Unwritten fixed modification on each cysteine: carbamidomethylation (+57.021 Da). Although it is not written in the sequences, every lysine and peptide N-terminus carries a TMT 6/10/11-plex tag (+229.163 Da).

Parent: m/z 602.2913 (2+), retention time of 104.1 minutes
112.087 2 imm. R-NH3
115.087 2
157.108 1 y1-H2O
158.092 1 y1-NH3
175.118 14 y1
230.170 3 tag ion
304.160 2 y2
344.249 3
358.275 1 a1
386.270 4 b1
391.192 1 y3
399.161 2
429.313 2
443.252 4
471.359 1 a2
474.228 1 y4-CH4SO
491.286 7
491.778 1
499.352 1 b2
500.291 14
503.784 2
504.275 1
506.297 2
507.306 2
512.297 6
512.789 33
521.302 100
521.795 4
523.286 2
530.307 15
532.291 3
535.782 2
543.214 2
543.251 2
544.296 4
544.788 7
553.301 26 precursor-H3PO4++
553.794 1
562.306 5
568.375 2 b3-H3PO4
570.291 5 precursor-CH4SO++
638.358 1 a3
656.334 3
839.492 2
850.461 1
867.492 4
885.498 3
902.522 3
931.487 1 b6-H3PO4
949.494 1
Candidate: RLS[+79.9663]M[+15.9949]SER, 95%
PTMs: phosphorylation on S3 and oxidation on M4
Share of listed intensity explained: 22%
Bond coverage: 5 of 6
Measured neutral mass: 1202.568 Da
Order not fixed by the main ion series: S3-M4

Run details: The sample material stems from Chlamydomonas reinhardtii. enzyme=trypsin. Fragmentation type: HCD.